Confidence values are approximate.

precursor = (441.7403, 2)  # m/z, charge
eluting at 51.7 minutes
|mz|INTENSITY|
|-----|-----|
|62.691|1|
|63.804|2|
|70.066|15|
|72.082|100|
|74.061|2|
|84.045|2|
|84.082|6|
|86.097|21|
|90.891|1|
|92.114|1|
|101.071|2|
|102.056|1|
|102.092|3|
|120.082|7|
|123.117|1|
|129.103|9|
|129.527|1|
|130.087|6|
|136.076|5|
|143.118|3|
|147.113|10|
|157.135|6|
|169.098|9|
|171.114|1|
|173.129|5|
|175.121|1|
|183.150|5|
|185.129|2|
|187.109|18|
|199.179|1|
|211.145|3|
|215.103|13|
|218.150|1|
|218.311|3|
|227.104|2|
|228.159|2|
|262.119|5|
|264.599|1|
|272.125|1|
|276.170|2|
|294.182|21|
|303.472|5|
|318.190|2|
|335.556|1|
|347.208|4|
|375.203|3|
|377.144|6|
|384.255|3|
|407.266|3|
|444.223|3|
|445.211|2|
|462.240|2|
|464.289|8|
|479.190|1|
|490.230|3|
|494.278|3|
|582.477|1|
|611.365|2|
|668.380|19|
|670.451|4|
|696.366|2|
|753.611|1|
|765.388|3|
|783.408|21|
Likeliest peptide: VDGFGLFK
Conf.: 99%
Mods: none
Calculated monoisotopic mass: 881.4647 Da
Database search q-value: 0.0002
Protein: Nuclear protein localization protein 4 homolog (Npl4, Q9VBP9)
Species: Drosophila melanogaster
Measured neutral mass: 881.466 Da
Residues whose order the peaks leave open: none
Peaks accounted for:
- imm. V, 72.082
- y7, 783.408
- imm. L/I, 86.097
- y2, 294.182
- y6, 668.380
- a2, 187.109
- b2, 215.103
- y1, 147.113
- y1-H2O, 129.103
- y4, 464.289
- imm. F, 120.082
- imm. K-NH3, 84.082
- internal-DGFG, 377.144
- y1-NH3, 130.087
- internal-GFG, 262.119
- internal-GFGL, 375.203
- y3, 407.266
- internal-GL-CO, 143.118
- y2-H2O, 276.170
- b3, 272.125
- internal-GL, 171.114

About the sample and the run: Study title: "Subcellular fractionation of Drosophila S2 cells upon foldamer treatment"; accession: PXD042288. The sample comes from Drosophila melanogaster. Recorded for this sample: material: cultured cells; medium: Schneider's Drosophila medium; time: 48 h. Digest: trypsin. The instrument was Q Exactive HF, and the fragmentation method was HCD.